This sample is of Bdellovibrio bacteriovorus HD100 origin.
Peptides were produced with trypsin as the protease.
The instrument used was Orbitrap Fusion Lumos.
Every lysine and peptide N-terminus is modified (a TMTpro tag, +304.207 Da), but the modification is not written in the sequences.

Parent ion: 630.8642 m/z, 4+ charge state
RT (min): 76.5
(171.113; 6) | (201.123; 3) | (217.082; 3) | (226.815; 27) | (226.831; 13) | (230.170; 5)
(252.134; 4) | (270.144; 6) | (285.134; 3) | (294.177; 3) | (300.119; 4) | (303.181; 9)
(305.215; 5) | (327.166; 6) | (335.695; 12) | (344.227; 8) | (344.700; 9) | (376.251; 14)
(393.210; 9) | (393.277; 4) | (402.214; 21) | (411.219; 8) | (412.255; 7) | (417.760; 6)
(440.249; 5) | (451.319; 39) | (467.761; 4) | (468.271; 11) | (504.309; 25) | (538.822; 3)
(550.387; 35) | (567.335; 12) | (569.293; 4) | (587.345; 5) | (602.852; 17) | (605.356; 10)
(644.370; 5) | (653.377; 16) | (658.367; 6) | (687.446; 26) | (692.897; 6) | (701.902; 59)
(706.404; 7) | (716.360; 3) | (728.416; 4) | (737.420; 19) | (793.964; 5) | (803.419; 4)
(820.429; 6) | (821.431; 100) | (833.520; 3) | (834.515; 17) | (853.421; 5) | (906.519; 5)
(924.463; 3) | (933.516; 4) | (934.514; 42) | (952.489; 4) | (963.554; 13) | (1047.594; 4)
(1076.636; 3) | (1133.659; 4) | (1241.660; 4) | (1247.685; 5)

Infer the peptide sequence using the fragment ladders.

The precursor sits at m/z 630.8642 with charge 4+, so the neutral mass is 2519.428 Da.

y fragments, read from the C-terminus, starting with one water and one proton (19.018):
y1 451.319: +432.301 = K(+304.21)
y2 550.387: +99.068 = V
y3 687.446: +137.059 = H
y4 834.515: +147.069 = F
y5 963.554: +129.039 = E
y6 1076.636: +113.082 = L/I
y7 1133.659: +57.023 = G
Last y -> MH+ (whole peptide): 1386.78 = a gap, not read here

b series (read from the N-terminus; start 1.007, a proton):
b1 376.251: +375.244 = A with the terminal +304.21
b2 504.309: +128.058 = Q
b3 605.356: +101.047 = T
b4 706.404: +101.048 = T
b5 821.431: +115.027 = D
b6 934.514: +113.083 = L/I
b7 1047.594: +113.080 = L/I

Given the precursor mass, the b ion at 1047.594 and the y ion at 1133.659 break bonds that are 340.19 apart: a gap, not read here

Partial sequence: AQTTDLL<gap 340.19>GLEFHVK. Leu and Ile weigh the same, so both are written L.

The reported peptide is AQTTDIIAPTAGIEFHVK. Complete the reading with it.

The gap of 340.19 is APTA, calculated 340.175.
The peptide's calculated mass is 2519.424 Da.

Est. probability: 99%
Explained peaks:
y1	451.319
y2	550.387
y3	687.446
y3++	344.227
y4	834.515
y4++	417.760
y5	963.554
y6	1076.636
y6++	538.822
y7	1133.659
y7++	567.335
y8++	602.852
y9++	653.377
y10++	701.902
y10+++	468.271
y11++	737.420
y12++	793.964
b1	376.251
b2	504.309
b3	605.356
b4	706.404
b5	821.431
b6	934.514
b7	1047.594
y9-H2O++	644.370
y10-H2O++	692.897
y11-H2O++	728.416
b3-H2O	587.345
b5-H2O	803.419
a6	906.519
int(GI)	171.113
int(TD)	217.082
int(APT-H2O)	252.134
int(APT)	270.144
int(FH)	285.134
int(PTAG)	327.166
int(PTAGI)	440.249
int(PTAGIE)	569.293
whole tag	305.215